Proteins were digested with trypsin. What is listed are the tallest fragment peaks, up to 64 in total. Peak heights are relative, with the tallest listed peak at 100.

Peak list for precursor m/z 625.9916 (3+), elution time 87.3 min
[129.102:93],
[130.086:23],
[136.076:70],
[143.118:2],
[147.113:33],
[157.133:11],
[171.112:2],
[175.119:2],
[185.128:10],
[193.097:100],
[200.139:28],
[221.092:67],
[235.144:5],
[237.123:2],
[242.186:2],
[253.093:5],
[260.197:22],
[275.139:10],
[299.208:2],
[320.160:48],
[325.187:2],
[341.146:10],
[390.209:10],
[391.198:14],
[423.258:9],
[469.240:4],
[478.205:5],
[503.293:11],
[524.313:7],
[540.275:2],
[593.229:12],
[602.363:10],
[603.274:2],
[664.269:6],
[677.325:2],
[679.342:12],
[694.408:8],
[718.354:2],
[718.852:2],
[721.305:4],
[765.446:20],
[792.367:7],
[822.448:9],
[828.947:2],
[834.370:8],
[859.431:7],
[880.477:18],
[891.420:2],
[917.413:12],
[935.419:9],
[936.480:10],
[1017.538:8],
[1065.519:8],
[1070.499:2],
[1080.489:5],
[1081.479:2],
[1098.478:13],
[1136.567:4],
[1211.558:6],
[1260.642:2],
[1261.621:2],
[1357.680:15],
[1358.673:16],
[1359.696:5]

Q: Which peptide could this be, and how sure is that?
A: GYVAKPGGEHDAGLTYIK
Probability correct: 0.99

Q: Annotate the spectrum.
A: 147.113 -> y1 | 260.197 -> y2 | 423.258 -> y3 | 524.313 -> y4 | 694.408 -> y6 | 765.446 -> y7 | 880.477 -> y8 | 1017.538 -> y9 | 1357.680 -> y13 | 679.342 -> y13++ | 221.092 -> b2 | 320.160 -> b3 | 391.198 -> b4 | 859.431 -> b9 | 129.102 -> y1-H2O | 130.086 -> y1-NH3 | 242.186 -> y2-H2O | 718.354 -> b15-H2O++ | 193.097 -> a2 | 143.118 -> int(VA-CO) | 171.112 -> int(VA) | 200.139 -> int(AK) | 253.093 -> int(HD) | 299.208 -> int(VAK) | 341.146 -> int(PGGE) | 478.205 -> int(PGGEH) | 593.229 -> int(PGGEHD) | 136.076 -> Y immonium | 718.852 -> b15-H2O++ 13C | 1358.673 -> y13 13C
Likely interfering peptide: LAENGYVISQR, charge 2, m/z 625.33; its peaks: 175.119 -> y1 | 185.128 -> b2 | 390.209 -> y3 | 503.293 -> y4 | 602.363 -> y5 | 822.448 -> y7 | 1136.567 -> y10